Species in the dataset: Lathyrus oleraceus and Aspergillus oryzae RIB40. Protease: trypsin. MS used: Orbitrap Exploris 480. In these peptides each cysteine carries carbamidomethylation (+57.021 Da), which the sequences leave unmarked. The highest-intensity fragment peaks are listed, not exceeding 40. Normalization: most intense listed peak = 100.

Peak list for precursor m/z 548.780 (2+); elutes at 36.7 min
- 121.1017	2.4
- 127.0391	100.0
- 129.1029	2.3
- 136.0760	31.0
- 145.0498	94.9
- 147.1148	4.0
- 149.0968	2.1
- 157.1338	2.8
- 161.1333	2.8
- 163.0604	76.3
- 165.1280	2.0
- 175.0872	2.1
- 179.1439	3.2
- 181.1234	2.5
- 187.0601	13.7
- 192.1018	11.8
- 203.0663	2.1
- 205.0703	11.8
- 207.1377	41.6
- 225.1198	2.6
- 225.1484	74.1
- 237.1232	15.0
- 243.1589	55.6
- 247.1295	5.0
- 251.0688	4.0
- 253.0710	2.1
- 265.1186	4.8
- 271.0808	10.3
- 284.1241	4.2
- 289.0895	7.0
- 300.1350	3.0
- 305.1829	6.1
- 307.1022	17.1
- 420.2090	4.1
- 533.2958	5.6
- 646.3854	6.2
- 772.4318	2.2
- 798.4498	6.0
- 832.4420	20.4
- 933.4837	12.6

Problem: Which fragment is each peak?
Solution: 129.1029 = y1-H2O, 136.0760 = imm Y, 147.1148 = y1, 237.1232 = a2, 265.1186 = b2, 305.1829 = y3, 420.2090 = y4, 533.2958 = y5, 646.3854 = y6, 832.4420 = y8, 933.4837 = y9

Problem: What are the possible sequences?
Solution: YTGELLDGTK
Est. probability: 0.99

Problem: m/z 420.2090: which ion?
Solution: The peak at m/z 420.2090 is y4: the last 4 residues (DGTK), charge 1+.